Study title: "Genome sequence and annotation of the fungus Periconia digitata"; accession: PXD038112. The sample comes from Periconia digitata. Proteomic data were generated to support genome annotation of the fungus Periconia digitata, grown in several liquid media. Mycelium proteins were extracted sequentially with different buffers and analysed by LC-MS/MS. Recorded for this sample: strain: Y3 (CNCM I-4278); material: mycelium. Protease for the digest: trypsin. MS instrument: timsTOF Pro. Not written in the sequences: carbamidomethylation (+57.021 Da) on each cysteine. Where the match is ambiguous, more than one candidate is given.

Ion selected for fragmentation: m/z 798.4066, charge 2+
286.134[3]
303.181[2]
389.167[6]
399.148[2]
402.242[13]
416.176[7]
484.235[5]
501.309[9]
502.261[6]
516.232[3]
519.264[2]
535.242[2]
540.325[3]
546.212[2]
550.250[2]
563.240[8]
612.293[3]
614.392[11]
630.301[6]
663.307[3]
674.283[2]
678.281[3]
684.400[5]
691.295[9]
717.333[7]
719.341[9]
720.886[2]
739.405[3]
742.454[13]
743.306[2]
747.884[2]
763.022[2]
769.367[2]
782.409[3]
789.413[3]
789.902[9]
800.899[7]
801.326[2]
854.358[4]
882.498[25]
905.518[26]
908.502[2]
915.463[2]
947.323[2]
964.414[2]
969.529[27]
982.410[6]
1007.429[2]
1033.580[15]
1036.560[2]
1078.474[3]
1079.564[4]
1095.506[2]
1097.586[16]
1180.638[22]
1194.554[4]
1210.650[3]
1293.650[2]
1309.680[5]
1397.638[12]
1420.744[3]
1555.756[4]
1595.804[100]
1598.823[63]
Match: TGQEFQYQLVVQR
Confidence: 0.99
Mods: none
Formula: C71H110N20O22
Calculated mass: 1594.8104 Da
Error: -7.3 ppm
Explained intensity: 53%
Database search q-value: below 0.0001
Protein: VID27-domain-containing protein (PDIGIT_LOCUS8366, A0A9W4XW07)
Location: 54-66
Organism: Periconia digitata
Matched peaks: 1595.804 parent, 905.518 y7, 1180.638 y9, 1033.580 y8, 402.242 y3, 742.454 y6, 614.392 y5, 501.309 y4, 789.902 parent-NH3^2, 691.295 b6, 563.240 b5, 416.176 b4, 982.410 b8, 1309.680 y10, 854.358 b7, 1194.554 b10, 789.413 parent-H2O^2, 663.307 a6, 1078.474 b9-NH3, 1095.506 b9, 546.212 b5-NH3, 964.414 b8-H2O, 674.283 b6-NH3, 303.181 y2, 747.884 y12^2, 1293.650 b11, 399.148 b4-NH3